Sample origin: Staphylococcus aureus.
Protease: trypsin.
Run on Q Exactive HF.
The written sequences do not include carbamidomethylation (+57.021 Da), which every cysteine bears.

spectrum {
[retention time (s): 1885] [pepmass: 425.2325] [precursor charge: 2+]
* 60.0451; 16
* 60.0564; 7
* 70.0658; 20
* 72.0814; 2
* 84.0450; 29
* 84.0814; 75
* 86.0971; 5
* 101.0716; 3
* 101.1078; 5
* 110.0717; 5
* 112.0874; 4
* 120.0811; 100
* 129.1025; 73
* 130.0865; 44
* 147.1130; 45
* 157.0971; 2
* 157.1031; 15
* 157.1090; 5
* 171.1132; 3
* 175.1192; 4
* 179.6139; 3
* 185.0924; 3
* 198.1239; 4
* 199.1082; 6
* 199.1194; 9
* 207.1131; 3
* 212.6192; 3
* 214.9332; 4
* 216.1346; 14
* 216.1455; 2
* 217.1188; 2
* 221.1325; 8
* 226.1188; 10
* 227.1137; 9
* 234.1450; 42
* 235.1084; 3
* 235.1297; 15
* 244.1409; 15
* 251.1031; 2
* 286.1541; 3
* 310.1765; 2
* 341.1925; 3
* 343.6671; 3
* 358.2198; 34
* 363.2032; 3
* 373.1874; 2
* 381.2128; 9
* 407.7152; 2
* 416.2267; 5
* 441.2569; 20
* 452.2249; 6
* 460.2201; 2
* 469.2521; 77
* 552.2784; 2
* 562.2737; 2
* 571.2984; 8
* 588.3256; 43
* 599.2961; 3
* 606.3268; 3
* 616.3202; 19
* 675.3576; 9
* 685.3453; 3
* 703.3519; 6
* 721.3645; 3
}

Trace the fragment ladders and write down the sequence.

For the precursor at m/z 425.2325 in charge state 2+, the neutral mass is 848.450 Da.

Starting from water plus a proton (19.018), the y series reads from the C-terminus:
y1 147.1130: +128.0952 = K
y2 234.1450: +87.0320 = S
y3 381.2128: +147.0678 = F
y5 606.3268: +225.1140 = maybe P + Q; order not shown
End of the y ladder to MH+: 243.13 = maybe D + K, or R + S; order not shown

b series, read from the N-terminus, beginning at a proton (1.007):
b2 244.1409: +243.1336 = maybe D + K, or R + S; order not shown
b3 341.1925: +97.0516 = P
b4 469.2521: +128.0596 = Q
b5 616.3202: +147.0681 = F
b6 703.3519: +87.0317 = S
MH+ minus water minus the last b ion: 128.10 = K

The steps fix [243.1336]PQFSK, where a mass stands for residues that they leave open.

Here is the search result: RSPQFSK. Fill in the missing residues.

The gap of 243.1336 is RS, calculated 243.133.
Total: 848.450 Da calculated, 848.450 Da from the precursor.

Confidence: 99%
Peak assignments: 60.0451 [imm(S)] | 70.0658 [imm(P)] | 84.0450 [imm(Q-NH3)] | 84.0814 [imm(K-NH3)] | 101.0716 [imm(Q)] | 101.1078 [imm(K)] | 112.0874 [imm(R-NH3)] | 120.0811 [imm(F)] | 129.1025 [y1-H2O] | 130.0865 [y1-NH3] | 147.1130 [y1] | 157.0971 [SP-CO internal] | 185.0924 [SP internal] | 198.1239 [PQ-CO internal] | 207.1131 [FS-CO internal] | 216.1346 [y2-H2O] | 216.1455 [a2] | 217.1188 [y2-NH3] | 226.1188 [PQ internal] | 227.1137 [b2-NH3] | 234.1450 [y2] | 235.1084 [FS internal] | 235.1297 [b4^2+] | 244.1409 [b2] | 341.1925 [b3] | 343.6671 [b6-NH3^2+] | 363.2032 [y3-H2O] | 373.1874 [PQF internal] | 381.2128 [y3] | 416.2267 [precursor-H2O^2+] | 441.2569 [a4] | 452.2249 [b4-NH3] | 460.2201 [SPQF internal] | 469.2521 [b4] | 588.3256 [a5] | 599.2961 [b5-NH3] | 606.3268 [y5] | 616.3202 [b5] | 675.3576 [a6] | 685.3453 [b6-H2O] | 703.3519 [b6]